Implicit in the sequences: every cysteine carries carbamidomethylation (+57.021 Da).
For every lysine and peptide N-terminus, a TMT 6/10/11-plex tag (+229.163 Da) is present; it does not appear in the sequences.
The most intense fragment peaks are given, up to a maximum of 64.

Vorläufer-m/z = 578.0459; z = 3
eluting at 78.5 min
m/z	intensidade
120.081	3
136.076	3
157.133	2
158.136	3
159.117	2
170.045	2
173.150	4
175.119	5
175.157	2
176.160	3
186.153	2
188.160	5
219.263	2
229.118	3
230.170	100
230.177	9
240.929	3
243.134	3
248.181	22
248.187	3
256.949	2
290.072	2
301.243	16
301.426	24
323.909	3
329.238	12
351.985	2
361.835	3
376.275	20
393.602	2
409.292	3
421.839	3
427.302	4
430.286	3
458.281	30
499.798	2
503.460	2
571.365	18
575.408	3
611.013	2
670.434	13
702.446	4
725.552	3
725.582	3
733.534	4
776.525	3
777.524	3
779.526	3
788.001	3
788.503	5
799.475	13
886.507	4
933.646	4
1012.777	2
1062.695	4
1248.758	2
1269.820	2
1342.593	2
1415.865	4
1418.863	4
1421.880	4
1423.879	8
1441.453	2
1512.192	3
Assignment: VELVESLKK 0.99
PTMs: only the fixed ones | Monoisotopic mass: 1731.1115 Da | Precursor mass error: +2.5 ppm | Share of listed intensity explained: 56% | Protein: Lipid droplet-regulating VLDL assembly factor AUP1 (Aup1, P70295) | Position in protein: 136-144 | Observed mass: 1731.116 Da | Residues the ladder does not order: none
Fragment ions: 376.275 is y1, 733.534 is y2, 933.646 is y4, 1062.695 is y5, 702.446 is y8^2+, 329.238 is b1, 458.281 is b2, 571.365 is b3, 670.434 is b4, 799.475 is b5, 886.507 is b6, 301.243 is a1, 430.286 is a2, 230.170 is tag ion

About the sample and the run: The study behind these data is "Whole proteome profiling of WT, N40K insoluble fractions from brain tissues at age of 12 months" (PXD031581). Sampled organism(s): Mus musculus. Conditions of this sample: run type: fraction series; material: hippocampus; time: 12 months of age; extract: RIPA-insoluble fraction (8 M urea, 2% SDS); tmt mix: wild type and N40K transgenic; fraction: 28. The protease here was trypsin. Instrument = Q Exactive HF; fragmentation = HCD.